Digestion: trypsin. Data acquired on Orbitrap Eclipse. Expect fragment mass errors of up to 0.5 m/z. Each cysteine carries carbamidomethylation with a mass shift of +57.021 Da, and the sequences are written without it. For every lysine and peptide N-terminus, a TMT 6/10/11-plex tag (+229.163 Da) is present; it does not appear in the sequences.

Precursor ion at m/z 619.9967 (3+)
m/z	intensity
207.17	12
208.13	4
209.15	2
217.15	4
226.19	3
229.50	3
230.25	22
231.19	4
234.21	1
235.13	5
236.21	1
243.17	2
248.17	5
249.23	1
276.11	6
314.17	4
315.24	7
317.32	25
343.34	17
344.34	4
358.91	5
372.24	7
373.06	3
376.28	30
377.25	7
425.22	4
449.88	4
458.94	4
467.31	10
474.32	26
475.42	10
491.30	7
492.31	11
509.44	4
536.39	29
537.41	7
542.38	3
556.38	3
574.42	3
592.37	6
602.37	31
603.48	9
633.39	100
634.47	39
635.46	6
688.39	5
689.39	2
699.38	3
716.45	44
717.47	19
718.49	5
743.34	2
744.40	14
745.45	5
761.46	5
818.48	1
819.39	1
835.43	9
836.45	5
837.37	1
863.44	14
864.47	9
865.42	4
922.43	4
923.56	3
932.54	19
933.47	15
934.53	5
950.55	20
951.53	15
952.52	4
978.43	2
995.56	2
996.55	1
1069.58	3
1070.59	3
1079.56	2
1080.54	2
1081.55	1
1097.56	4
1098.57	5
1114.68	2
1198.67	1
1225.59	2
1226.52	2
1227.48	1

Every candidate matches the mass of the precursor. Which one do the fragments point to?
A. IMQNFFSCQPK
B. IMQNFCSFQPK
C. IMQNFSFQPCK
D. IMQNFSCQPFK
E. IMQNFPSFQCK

The peptide is IMQNFSFQPCK (C).

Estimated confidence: 99%
Peak assignments: 315.24: a1, 317.32: y3 2+, 343.34: b1, 376.28: y1, 377.25: y1 13C, 474.32: b2, 475.42: b2 13C, 536.39: y2, 537.41: y2 13C, 574.42: a3, 602.37: b3, 603.48: b3 13C, 633.39: y3, 634.47: y3 13C, 688.39: a4, 699.38: b4-NH3, 716.45: b4, 717.47: b4 13C, 744.40: y4-NH3, 745.45: y4-NH3 13C, 761.46: y4, 863.44: b5, 864.47: b5 13C, 932.54: b6-H2O, 950.55: b6, 951.53: b6 13C, 995.56: y6, 996.55: y6 13C, 1079.56: b7-H2O, 1097.56: b7